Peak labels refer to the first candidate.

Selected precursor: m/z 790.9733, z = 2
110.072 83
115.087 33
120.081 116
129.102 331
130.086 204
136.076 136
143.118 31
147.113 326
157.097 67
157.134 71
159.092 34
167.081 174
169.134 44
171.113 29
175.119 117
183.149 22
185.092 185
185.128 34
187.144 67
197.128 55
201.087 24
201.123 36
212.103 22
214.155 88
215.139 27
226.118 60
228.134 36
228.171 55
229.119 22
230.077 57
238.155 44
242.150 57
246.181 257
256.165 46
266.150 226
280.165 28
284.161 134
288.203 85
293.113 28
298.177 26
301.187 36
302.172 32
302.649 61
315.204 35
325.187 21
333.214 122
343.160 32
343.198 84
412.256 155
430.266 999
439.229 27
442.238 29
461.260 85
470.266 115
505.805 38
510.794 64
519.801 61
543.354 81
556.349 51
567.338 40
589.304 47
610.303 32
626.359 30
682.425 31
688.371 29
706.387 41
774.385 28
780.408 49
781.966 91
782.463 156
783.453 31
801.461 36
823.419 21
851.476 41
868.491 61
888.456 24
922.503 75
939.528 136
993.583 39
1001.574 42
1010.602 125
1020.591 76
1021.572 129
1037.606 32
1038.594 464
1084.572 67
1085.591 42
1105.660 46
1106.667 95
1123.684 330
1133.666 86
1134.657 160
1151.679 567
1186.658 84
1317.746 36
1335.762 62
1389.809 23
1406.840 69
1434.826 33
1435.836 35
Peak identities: 147.113 -> y1, 246.181 -> y2, 333.214 -> y3, 430.266 -> y4, 543.354 -> y5, 556.349 -> y10^2+, 242.150 -> b2, 470.266 -> b4, 626.359 -> b5, 868.491 -> b7, 939.528 -> b8, 1038.594 -> b9, 519.801 -> b9^2+, 1151.679 -> b10, 1335.762 -> b12, 1434.826 -> b13, 129.102 -> y1-H2O, 130.086 -> y1-NH3, 228.171 -> y2-H2O, 315.204 -> y3-H2O, 412.256 -> y4-H2O, 922.503 -> b8-NH3, 461.260 -> b8-H2O^2+, 1020.591 -> b9-H2O, 1021.572 -> b9-NH3, 510.794 -> b9-H2O^2+, 1133.666 -> b10-H2O, 1134.657 -> b10-NH3, 567.338 -> b10-H2O^2+, 1317.746 -> b12-H2O, 214.155 -> a2, 1010.602 -> a9, 1123.684 -> a10, 1406.840 -> a13, 781.966 -> parent-H2O^2+, 782.463 -> parent-NH3^2+, 143.118 -> int(AV-CO), 157.097 -> int(PS-CO), 167.081 -> int(PS-H2O), 171.113 -> int(AV), 185.092 -> int(PS), 201.087 -> int(EA), 201.123 -> int(LD-CO), 229.119 -> int(LD), 266.150 -> int(PSV-H2O), 280.165 -> int(IPS-H2O), 284.161 -> int(PSV), 298.177 -> int(IPS), 1435.836 -> b13 M+1
Shortlist:
#1 QILDRLEAVIPSVK (confidence 99%)
Modified residues: none | Molecular formula: C71H125N19O21 | Monoisotopic mass: 1579.9297 Da | Precursor error: +1.5 ppm | Matched intensity: 74% | Bonds covered: 10 of 13 | Observed mass: 1579.932 Da | Order not fixed by the main ion series: Q1-I2, L3-D4, L6-E7

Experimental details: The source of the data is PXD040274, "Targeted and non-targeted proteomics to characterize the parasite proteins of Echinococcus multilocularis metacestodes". The sample under study is from Echinococcus multilocularis. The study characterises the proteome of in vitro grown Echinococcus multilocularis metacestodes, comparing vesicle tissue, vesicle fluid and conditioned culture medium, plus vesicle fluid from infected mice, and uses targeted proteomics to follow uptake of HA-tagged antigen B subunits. The sample: material: metacestode vesicle tissue; method: nanoLC C18, Q Exactive, data-dependent label-free. The enzyme used for digestion was trypsin. Fragmentation | HCD.